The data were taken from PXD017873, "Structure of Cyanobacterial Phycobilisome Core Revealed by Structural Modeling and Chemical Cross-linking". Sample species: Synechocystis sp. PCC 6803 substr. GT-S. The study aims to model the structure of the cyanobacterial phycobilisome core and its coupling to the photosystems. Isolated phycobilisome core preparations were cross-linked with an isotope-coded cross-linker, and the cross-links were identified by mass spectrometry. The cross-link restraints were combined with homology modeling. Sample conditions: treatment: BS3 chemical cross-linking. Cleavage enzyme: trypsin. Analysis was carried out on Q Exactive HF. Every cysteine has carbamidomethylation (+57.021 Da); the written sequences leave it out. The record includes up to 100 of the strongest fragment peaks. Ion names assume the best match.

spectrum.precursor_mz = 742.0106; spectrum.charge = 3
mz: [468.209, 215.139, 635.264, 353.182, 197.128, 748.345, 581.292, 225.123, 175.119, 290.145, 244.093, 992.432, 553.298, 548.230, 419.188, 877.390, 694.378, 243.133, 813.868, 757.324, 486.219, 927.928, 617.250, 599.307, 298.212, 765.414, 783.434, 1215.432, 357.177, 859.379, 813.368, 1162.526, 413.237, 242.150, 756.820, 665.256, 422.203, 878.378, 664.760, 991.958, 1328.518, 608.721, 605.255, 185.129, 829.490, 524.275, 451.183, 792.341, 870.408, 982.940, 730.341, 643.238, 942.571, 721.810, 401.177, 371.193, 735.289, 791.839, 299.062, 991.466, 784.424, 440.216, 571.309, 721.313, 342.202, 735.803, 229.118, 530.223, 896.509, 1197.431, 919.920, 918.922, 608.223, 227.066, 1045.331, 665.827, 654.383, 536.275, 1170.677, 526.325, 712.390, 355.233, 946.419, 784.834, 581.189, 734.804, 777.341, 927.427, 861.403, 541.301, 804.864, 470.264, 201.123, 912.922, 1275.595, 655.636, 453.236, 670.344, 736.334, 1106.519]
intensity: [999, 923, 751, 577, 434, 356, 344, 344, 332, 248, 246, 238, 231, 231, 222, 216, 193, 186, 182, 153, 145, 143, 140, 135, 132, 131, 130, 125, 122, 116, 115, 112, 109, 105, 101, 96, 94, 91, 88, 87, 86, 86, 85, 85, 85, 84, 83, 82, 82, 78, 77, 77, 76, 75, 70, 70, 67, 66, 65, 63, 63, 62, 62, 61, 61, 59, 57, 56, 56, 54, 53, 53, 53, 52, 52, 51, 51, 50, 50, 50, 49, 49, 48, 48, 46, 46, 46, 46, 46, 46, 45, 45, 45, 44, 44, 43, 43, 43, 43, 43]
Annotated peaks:
175.119: y1
290.145: y2
419.188: y3
548.230: y4
635.264: y5
748.345: y6
877.390: y7
1045.331: y8
1215.432: y10
608.223: y10 2+
1328.518: y11
664.760: y11 2+
721.313: y12 2+
756.820: y13 2+
813.368: y14 2+
927.427: y16 2+
991.466: y17 2+
243.133: b2
371.193: b3
486.219: b4
599.307: b5
712.390: b6
783.434: b7
896.509: b8
401.177: y3-H2O
530.223: y4-H2O
617.250: y5-H2O
730.341: y6-H2O
859.379: y7-H2O
1197.431: y10-H2O
804.864: y14-NH3 2+
861.403: y15-NH3 2+
918.922: y16-NH3 2+
982.940: y17-NH3 2+
225.123: b2-H2O
353.182: b3-H2O
468.209: b4-H2O
581.292: b5-H2O
694.378: b6-H2O
765.414: b7-H2O
215.139: a2
571.309: a5
736.334: precursor-NH3 3+
185.129: IA internal
201.123: LS internal
229.118: DI internal
242.150: LQ internal
244.093: QD internal
298.212: IIA internal
342.202: DII internal
355.233: AILG internal
357.177: LQD internal
413.237: DIIA internal
470.264: LQDI internal
665.256: y11 2+ M+1
721.810: y12 2+ M+1
757.324: y13 2+ M+1
813.868: y14 2+ M+1
Peptide call: ELQDIIAILGLDELSEEDR with an iron(III) ion in place of three protons (+52.911 Da) (unlocalised)
Match confidence: 90%
Also possible: none found
Precursor neutral mass: 2223.010 Da